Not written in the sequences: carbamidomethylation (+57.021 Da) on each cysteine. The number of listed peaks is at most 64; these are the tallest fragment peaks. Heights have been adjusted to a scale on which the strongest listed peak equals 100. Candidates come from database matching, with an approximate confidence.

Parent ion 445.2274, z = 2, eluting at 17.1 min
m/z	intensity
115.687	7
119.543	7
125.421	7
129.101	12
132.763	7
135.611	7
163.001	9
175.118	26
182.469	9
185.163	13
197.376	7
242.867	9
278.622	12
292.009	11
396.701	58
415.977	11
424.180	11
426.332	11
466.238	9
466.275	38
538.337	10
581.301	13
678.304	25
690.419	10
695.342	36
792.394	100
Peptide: PPNDKYR
Probability correct: 99%
Modifications: none | Formula: C39H60N12O12 | Theoretical neutral mass: 888.4454 Da | Matched intensity: 59% | Source protein: Myeloperoxidase (Mpo, P11247) | Residues: 142-148 | Neutral mass: 888.440 Da | Peptide ends: one end was not made by the enzyme
Ion assignments: y6 at 792.394, y6++ at 396.701, y3 at 466.275, y5 at 695.342, y1 at 175.118, y4 at 581.301, b4 at 424.180

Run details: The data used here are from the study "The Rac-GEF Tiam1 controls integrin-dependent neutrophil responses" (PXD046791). organism=Mus musculus. Sample conditions: material: neutrophils; treatment: fMLP; bait GST-Rac1-G15A; extract: GST-Rac1-G15A pull-down, high-pH reversed-phase fractions. Enzymatic digestion was performed using trypsin. Note that the data were acquired on Orbitrap Fusion Lumos with HCD fragmentation.